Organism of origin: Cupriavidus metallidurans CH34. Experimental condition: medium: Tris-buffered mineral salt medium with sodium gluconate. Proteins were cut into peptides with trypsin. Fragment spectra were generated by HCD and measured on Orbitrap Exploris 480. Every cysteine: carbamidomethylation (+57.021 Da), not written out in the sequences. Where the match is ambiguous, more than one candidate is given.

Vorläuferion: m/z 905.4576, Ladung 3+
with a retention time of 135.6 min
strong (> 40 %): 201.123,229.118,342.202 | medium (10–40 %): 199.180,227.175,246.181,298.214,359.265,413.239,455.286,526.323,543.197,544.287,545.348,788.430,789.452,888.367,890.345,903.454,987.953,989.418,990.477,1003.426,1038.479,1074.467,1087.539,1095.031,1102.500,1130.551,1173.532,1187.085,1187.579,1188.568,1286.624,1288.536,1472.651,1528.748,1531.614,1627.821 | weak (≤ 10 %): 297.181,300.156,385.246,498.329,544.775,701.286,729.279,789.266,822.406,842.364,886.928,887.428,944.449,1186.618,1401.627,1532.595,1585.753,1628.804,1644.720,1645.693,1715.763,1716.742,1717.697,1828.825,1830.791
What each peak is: 246.18 is y2, 359.27 is y3, 545.35 is y4, 788.43 is y7, 903.45 is y8, 990.48 is y9, 1087.54 is y10, 1186.62 is y11, 822.41 is y15(2+), 886.93 is y16(2+), 944.45 is y17(2+), 987.95 is y18(2+), 1038.48 is y19(2+), 1095.03 is y20(2+), 1130.55 is y21(2+), 1187.09 is y22(2+), 229.12 is b2, 342.20 is b3, 455.29 is b4, 526.32 is b5, 1528.75 is b14, 1627.82 is b15, 201.12 is a2, 498.33 is a5, 199.18 is int. II-CO, 227.18 is int. II, 298.21 is int. ILA, 887.43 is y16(2+) 13C, 1187.58 is y22(2+) 13C
Best match: DIILALTSDEERGDVPSN[Deamidated]GADWLVK
Confidence: near certain
Other contenders: none
Protein match: Peptidase M20 dimerisation domain-containing protein (Rmet_3665, Q1LH39) | Residues: 174-198